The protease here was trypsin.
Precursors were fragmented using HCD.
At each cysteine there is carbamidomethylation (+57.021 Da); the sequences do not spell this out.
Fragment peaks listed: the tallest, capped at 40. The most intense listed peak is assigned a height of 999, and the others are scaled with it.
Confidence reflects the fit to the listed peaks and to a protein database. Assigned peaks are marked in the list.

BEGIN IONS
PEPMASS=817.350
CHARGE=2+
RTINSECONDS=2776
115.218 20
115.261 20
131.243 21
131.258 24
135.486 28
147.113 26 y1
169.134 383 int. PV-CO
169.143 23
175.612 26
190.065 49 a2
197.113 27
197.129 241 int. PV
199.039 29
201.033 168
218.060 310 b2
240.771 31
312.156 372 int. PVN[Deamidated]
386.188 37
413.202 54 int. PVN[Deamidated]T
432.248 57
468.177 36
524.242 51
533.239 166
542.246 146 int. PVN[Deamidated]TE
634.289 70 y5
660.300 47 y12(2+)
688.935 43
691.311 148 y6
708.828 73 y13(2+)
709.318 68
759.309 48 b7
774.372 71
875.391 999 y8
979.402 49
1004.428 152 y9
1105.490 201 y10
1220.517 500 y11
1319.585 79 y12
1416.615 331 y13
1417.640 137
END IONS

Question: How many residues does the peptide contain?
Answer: Residue count: 15.

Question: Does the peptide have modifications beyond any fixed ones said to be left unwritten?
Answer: Yep: deamidation on N5.

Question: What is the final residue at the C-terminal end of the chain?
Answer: The residue is lysine (K).

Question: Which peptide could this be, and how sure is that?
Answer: GCPVN[Deamidated]TEPSGPTCEK [high, 99%]

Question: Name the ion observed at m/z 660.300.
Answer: Ion: y12(2+). m/z: 660.300. Corresponds to the last 12 residues (VNTEPSGPTCEK), charge 2+.

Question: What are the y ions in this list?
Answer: y1, y5, y6, y8, y9, y10, y11, y12 and y13.

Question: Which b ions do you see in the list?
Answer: b2 and b7.